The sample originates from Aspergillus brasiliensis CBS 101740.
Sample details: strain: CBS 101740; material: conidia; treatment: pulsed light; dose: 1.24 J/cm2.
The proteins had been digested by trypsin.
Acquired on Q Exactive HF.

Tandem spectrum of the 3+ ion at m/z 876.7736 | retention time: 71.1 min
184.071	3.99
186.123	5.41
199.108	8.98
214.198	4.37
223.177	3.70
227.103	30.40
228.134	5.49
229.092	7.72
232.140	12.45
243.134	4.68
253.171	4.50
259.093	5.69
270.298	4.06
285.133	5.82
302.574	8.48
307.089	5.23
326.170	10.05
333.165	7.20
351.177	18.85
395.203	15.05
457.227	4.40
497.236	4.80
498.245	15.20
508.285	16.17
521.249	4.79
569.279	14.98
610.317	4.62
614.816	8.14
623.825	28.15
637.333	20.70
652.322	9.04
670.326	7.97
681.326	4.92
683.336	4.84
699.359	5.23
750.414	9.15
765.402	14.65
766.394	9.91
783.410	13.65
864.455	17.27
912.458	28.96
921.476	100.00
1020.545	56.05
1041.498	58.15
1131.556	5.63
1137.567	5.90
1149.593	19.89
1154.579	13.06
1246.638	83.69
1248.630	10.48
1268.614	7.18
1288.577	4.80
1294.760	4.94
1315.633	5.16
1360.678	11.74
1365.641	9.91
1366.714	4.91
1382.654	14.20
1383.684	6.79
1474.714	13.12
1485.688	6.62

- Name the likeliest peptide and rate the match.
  {"NVHFATLEEINNPEVGNLELYGR": "99%"}

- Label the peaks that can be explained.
  y8 at 921.476, y11 at 1246.638, b9 at 1041.498, y9 at 1020.545, PE internal at 227.103, b8 at 912.458, y11++ at 623.825, y5 at 637.333, y10 at 1149.593, b3 at 351.177, y7 at 864.455, y4 at 508.285, b4 at 498.245, y3 at 395.203, b5 at 569.279, b7-H2O at 765.402, b12 at 1382.654, b7 at 783.410, y13 at 1474.714, b10 at 1154.579, y2 at 232.140, y12 at 1360.678, y22-H2O++ at 1248.630, PEV internal at 326.170, b12-NH3 at 1365.641, b7-NH3 at 766.394, y6 at 750.414, b6-H2O at 652.322, PE-CO internal at 199.108, y11-H2O++ at 614.816, b6 at 670.326, NN internal at 229.092, b3-H2O at 333.165, b11 at 1268.614, b10-NH3 at 1137.567, HF internal at 285.133, EE internal at 259.093, IN internal at 228.134, a2 at 186.123, PEVGN internal at 497.236, b9++ at 521.249, LE internal at 243.134, PEVGNL internal at 610.317